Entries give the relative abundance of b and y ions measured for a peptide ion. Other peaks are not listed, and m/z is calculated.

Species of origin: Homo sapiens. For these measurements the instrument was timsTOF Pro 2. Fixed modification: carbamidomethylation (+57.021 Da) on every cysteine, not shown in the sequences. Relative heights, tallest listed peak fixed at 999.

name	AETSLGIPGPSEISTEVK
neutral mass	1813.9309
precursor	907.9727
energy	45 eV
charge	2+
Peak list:
* (559.272,674) (b6)
* (563.304,748) (y5)
* (672.356,577) (b7)
* (676.388,457) (y6)
* (1046.536,622) (y10)
* (1143.589,999) (y11)
* (1313.695,200) (y13)
* (1426.779,382) (y14)

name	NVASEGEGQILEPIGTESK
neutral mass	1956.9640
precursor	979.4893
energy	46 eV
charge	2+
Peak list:
* (285.156,196) (b3)
* (372.188,587) (b4)
* (501.230,751) (b5)
* (521.257,592) (y5)
* (558.252,608) (b6)
* (634.341,365) (y6)
* (687.294,861) (b7)
* (731.393,544) (y7)
* (860.436,523) (y8)
* (872.374,275) (b9)
* (973.520,999) (y9)
* (985.458,201) (b10)
* (1086.604,375) (y10)
* (1098.543,645) (b11)
* (1227.585,444) (b12)
* (1271.684,122) (y12)
* (1457.748,322) (y14)

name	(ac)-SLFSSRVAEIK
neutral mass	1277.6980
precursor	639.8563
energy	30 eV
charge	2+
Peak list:
* (260.197,999) (y2)
* (389.239,692) (y3)
* (460.277,653) (y4)
* (559.345,445) (y5)
* (715.446,424) (y6)
* (720.367,290) (b6)
* (819.436,372) (b7)
* (890.473,320) (b8)
* (1019.516,528) (b9)
* (1132.600,675) (b10)

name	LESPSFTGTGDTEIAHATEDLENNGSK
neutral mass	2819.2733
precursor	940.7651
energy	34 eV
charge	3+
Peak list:
* (330.166,999) (b3)
* (657.800,815) (y12^2)
* (661.319,681) (b6)
* (762.367,604) (b7)
* (920.436,195) (b9)
* (950.930,774) (y18^2)
* (1029.964,707) (y20^2)
* (1030.458,635) (b20^2)
* (1080.488,763) (y21^2)
* (1154.022,507) (y22^2)
* (1197.538,389) (y23^2)
* (1246.065,502) (y24^2)
* (1289.581,548) (y25^2)

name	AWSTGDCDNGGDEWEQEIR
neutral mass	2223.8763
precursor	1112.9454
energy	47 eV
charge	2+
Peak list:
* (288.203,572) (y2)
* (417.246,103) (y3)
* (503.225,356) (b5)
* (545.304,364) (y4)
* (618.252,333) (b6)
* (674.347,684) (y5)
* (860.426,999) (y6)
* (893.309,405) (b8)
* (989.469,283) (y7)
* (1007.352,540) (b9)
* (1064.374,266) (b10)
* (1104.496,40) (y8)
* (1161.517,329) (y9)
* (1218.539,441) (y10)
* (1332.582,225) (y11)
* (1447.608,266) (y12)
* (1607.639,320) (y13)

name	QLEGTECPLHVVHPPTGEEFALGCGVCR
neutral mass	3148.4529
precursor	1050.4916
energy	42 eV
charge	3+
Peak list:
* (371.193,382) (b3)
* (491.239,476) (y4)
* (799.393,423) (b14^2)
* (818.335,141) (b7)
* (821.376,411) (y7)
* (825.374,999) (y15^2)
* (893.904,558) (y16^2)
* (1455.635,494) (y13)
* (1649.741,664) (y15)

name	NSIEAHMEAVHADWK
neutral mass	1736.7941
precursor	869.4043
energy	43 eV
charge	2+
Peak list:
* (333.192,568) (y2)
* (444.209,612) (b4)
* (448.219,518) (y3)
* (519.256,618) (y4)
* (652.305,56) (b6)
* (656.315,493) (y5)
* (755.383,381) (y6)
* (783.345,999) (b7)
* (912.388,593) (b8)
* (955.463,200) (y8)
* (983.425,162) (b9)
* (1082.494,537) (b10)
* (1086.504,356) (y9)
* (1219.552,375) (b11)
* (1223.563,225) (y10)
* (1294.600,812) (y11)

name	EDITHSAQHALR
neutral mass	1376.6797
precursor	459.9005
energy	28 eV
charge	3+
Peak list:
* (248.653,323) (y4^2)
* (288.203,214) (y2)
* (359.240,403) (y3)
* (391.717,270) (y7^2)
* (460.246,999) (y8^2)
* (496.299,763) (y4)
* (510.770,537) (y9^2)
* (567.312,272) (y10^2)
* (624.358,301) (y5)
* (624.826,226) (y11^2)
* (683.299,173) (b6)
* (695.395,394) (y6)
* (754.337,199) (b7)
* (782.427,462) (y7)
* (882.395,139) (b8)
* (919.486,340) (y8)
* (1020.533,158) (y9)

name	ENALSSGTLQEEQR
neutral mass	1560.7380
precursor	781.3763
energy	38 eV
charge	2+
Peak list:
* (303.178,586) (y2)
* (315.130,547) (b3)
* (428.214,999) (b4)
* (432.220,45) (y3)
* (561.263,313) (y4)
* (689.321,686) (y5)
* (802.405,278) (y6)
* (903.453,477) (y7)
* (960.474,681) (y8)
* (1047.506,428) (y9)
* (1130.532,234) (b11)
* (1134.539,497) (y10)
* (1247.623,273) (y11)
* (1318.660,422) (y12)

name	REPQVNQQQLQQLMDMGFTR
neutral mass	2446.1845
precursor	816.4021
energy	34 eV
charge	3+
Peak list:
* (276.167,381) (y2)
* (426.720,377) (b7^2)
* (480.257,311) (y4)
* (490.749,448) (b8^2)
* (511.262,437) (b4)
* (549.757,429) (y9^2)
* (554.778,348) (b9^2)
* (610.331,426) (b5)
* (611.297,344) (y5)
* (611.320,984) (b10^2)
* (613.786,511) (y10^2)
* (670.328,659) (y11^2)
* (675.350,703) (b11^2)
* (724.374,492) (b6)
* (726.324,340) (y6)
* (739.379,514) (b12^2)
* (795.921,503) (b13^2)
* (798.387,625) (y13^2)
* (852.432,248) (b7)
* (857.364,721) (y7)
* (861.441,426) (b14^2)
* (970.448,226) (y8)
* (980.491,581) (b8)
* (984.475,684) (b16^2)
* (1081.528,337) (y18^2)
* (1098.507,796) (y9)
* (1108.549,999) (b9)
* (1221.633,196) (b10)
* (1226.566,440) (y10)

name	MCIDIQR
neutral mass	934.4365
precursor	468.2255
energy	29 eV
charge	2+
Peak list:
* (292.078,715) (b2)
* (416.262,485) (y3)
* (531.289,479) (y4)
* (644.373,508) (y5)
* (804.403,999) (y6)